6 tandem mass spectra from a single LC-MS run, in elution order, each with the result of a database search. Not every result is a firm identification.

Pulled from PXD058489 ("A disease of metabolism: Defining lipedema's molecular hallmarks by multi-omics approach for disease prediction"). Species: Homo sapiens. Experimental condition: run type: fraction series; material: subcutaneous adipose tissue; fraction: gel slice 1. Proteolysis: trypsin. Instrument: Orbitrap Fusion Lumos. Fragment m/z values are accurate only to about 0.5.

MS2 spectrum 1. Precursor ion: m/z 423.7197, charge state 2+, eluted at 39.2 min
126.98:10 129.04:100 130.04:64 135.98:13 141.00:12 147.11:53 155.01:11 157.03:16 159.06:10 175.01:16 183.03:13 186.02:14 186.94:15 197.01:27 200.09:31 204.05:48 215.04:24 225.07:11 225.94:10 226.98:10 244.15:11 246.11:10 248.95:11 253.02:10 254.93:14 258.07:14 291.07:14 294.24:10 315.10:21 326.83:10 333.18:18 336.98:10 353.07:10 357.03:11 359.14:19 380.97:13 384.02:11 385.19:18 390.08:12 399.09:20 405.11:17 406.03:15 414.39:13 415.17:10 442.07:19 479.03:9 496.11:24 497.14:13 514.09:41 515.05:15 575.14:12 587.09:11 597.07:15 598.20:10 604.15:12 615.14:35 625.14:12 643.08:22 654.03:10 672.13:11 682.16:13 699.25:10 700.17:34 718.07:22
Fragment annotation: 175.01 y1 +R | 246.11 y2 +A | 333.18 y3 +S | 604.15 y6 +GDV | 514.09 b5 | 672.13 b7 +SA | 157.03 y1-H2O | 225.07 b2-H2O | 496.11 b5-H2O | 215.04 a2 | 515.05 b5 iso1
Candidates:
* ELGDVSAR - 85%
* something unlisted - 15%

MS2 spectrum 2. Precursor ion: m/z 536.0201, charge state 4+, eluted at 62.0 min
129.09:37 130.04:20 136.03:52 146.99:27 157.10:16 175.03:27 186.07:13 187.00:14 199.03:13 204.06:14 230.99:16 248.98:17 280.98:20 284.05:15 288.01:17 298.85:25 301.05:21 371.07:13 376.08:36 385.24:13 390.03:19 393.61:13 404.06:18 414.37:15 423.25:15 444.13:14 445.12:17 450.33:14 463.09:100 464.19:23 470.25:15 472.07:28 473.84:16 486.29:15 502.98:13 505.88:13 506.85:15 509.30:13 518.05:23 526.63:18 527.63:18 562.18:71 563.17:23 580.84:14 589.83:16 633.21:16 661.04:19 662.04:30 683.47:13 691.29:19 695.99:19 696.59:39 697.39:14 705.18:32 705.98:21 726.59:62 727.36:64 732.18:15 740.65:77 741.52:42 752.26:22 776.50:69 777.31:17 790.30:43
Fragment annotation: no assignments
Candidates: no confident match

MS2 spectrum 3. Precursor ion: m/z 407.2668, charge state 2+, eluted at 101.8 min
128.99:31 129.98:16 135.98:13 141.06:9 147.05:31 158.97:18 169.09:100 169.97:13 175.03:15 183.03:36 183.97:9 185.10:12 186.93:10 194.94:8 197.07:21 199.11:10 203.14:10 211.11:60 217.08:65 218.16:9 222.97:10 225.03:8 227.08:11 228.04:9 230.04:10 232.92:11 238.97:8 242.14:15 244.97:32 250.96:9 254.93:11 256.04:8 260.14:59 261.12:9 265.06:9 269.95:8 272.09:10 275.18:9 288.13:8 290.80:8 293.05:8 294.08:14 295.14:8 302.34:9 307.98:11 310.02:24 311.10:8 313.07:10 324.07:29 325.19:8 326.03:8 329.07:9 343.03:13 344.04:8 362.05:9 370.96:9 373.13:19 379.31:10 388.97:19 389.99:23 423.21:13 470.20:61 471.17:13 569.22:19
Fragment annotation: 147.05 y1 +K | 260.14 y2 +L | 373.13 y3 +L | 470.20 y4 +P | 569.22 y5 +V | 244.97 b2 +LM | 128.99 y1-H2O | 227.08 b2-H2O | 423.21 b4-H2O | 217.08 a2 | 471.17 y4 iso1
Candidates:
* LMVPLLK - 80%
* something unlisted - 20%

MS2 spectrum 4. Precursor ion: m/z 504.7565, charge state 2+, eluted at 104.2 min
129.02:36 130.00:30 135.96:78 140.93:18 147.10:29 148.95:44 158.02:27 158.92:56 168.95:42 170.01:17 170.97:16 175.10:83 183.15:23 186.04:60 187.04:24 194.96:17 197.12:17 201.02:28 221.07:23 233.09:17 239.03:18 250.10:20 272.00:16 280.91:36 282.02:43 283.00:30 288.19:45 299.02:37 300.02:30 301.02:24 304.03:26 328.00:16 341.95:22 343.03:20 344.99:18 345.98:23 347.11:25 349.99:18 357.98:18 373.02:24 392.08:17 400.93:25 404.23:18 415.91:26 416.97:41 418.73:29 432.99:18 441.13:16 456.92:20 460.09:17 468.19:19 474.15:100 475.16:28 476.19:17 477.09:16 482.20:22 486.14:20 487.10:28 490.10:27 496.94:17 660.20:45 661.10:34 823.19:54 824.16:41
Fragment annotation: 175.10 y1 +R | 288.19 y2 +L | 474.15 y3 +W | 660.20 y4 +W | 823.19 y5 +Y | 186.04 b2 +AN | 168.95 b2-NH3 | 158.02 a2 or y1-NH3 | 135.96 immonium Y | 158.92 immonium W | 475.16 y3 iso1
Candidates:
* ANYWWLR - 90%
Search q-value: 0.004

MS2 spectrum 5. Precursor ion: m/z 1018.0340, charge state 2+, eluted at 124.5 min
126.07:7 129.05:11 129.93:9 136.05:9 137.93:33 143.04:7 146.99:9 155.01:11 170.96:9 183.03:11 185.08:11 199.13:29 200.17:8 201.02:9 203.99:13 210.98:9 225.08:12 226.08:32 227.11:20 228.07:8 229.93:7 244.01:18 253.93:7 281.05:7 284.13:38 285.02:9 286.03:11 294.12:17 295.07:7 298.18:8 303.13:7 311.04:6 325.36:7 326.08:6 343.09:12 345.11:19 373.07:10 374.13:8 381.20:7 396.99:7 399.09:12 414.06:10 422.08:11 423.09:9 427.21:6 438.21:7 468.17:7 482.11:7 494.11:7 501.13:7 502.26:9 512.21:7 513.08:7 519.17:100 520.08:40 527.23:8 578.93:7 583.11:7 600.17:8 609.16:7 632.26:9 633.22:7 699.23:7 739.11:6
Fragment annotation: no assignments
Candidates: no confident match

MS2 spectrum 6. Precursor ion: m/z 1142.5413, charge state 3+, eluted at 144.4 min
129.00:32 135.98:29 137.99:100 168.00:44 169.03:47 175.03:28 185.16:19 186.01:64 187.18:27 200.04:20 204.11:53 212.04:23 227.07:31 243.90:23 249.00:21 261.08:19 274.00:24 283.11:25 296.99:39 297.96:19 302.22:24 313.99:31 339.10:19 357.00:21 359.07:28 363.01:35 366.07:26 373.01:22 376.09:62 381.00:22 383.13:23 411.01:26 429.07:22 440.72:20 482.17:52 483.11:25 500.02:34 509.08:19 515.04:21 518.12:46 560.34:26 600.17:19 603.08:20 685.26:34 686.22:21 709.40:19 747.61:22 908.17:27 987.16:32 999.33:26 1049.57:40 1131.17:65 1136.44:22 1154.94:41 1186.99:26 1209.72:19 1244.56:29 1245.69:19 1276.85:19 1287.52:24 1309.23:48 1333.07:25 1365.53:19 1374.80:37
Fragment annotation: 175.03 y1 +R | 376.09 y4 +GSG | 603.08 y11 2+ | 709.40 y13 2+ +RG | 1154.94 y21 2+ | 1333.07 y24 2+ +ENL | 429.07 b4 | 500.02 b5 +A | 359.07 y4-NH3 | 600.17 y6-H2O | 1244.56 y12-NH3 | 169.03 b2-H2O | 296.99 b3-H2O | 411.01 b4-H2O | 482.17 b5-H2O or y9 2+ | 987.16 y18 2+ or b9-NH3 | 1136.44 prec-H2O 3+ | 135.98 immonium Y | 1245.69 y12-NH3 iso1
Candidates:
* EGQNANM[Oxidation]ENLYTALQSIDRGEIVNMLEGSGR - 90%